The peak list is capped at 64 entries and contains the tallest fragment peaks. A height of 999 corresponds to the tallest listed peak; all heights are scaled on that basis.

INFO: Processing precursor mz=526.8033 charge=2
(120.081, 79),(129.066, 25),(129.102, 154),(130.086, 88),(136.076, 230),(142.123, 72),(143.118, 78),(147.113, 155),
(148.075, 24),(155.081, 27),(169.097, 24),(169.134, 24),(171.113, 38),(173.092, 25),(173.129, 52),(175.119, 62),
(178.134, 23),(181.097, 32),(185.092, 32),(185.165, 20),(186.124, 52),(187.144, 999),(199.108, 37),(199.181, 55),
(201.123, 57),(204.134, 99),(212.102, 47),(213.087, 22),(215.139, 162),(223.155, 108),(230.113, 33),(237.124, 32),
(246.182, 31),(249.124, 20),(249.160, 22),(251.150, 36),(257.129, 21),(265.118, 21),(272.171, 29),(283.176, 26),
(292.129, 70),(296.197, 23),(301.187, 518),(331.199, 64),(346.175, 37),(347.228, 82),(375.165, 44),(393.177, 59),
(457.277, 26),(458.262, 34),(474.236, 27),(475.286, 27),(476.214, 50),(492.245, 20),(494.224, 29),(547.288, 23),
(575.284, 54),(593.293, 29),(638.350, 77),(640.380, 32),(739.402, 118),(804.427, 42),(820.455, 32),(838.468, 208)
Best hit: TIVTYQTVK - very high, 99%
Modified residues: none
Formula: C48H81N11O15
Calculated monoisotopic mass: 1051.5914 Da
Share of listed intensity explained: 59%
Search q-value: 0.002
Source protein: Hypoxia up-regulated protein 1 (Hyou1, Q9JKR6)
Position in protein: 241-249
Cleavage: one end was not made by the enzyme
Residues the ladder does not order: T1-I2
Ion assignments:
| m/z | ion |
|---|---|
| 147.113 | y1 |
| 246.182 | y2 |
| 347.228 | y3 |
| 475.286 | y4 |
| 638.350 | y5 |
| 739.402 | y6 |
| 838.468 | y7 |
| 215.139 | b2 |
| 129.102 | y1-H2O |
| 130.086 | y1-NH3 |
| 457.277 | y4-H2O |
| 458.262 | y4-NH3 |
| 820.455 | y7-H2O |
| 296.197 | b3-H2O |
| 187.144 | a2 |
| 173.129 | internal-VT-CO |
| 201.123 | internal-VT |
| 212.102 | internal-QT-H2O |
| 230.113 | internal-QT |
| 237.124 | internal-TY-CO |
| 265.118 | internal-TY |
| 292.129 | internal-YQ |
| 375.165 | internal-TYQ-H2O |
| 393.177 | internal-TYQ |
| 492.245 | internal-VTYQ |
| 494.224 | internal-TYQT |
| 136.076 | immonium Y |

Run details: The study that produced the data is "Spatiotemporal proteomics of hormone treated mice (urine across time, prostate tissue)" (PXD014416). Sample from Mus musculus. The sample: material: prostate; treatment: untreated; time: 8 weeks. Digestion was done with trypsin. The mass spectrometer used was Q Exactive, with HCD as the fragmentation method.